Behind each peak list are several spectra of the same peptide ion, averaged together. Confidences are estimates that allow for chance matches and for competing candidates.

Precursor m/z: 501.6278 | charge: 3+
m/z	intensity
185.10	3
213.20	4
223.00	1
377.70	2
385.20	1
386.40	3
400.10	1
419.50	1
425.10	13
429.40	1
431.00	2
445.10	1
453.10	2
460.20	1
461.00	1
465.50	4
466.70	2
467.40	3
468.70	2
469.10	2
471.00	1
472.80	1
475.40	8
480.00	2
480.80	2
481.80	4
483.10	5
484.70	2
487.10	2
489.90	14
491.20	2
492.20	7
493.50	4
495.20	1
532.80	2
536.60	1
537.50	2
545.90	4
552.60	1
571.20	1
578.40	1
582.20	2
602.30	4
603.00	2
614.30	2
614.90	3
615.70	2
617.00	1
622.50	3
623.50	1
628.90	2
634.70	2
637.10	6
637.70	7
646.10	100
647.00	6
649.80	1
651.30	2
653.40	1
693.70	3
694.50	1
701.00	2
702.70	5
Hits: {"VLSIQAHPDKPLGK": "near certain"}
Chemical formula: C68H115N19O19 | Intensity explained: 45% | Backbone bonds with an ion: 2 of 13 | Protein match: Mannose-6-phosphate isomerase (pmi40, O43014) | Organism: Schizosaccharomyces pombe
Fragment annotation: 602.30: y11²⁺ | 646.10: y12²⁺ | 213.20: b2 | 425.10: y12-H2O³⁺ | 185.10: a2

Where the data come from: The sample comes from Schizosaccharomyces pombe. Frag. method: CID. Low-resolution MS/MS; allow 0.5 m/z on fragment masses.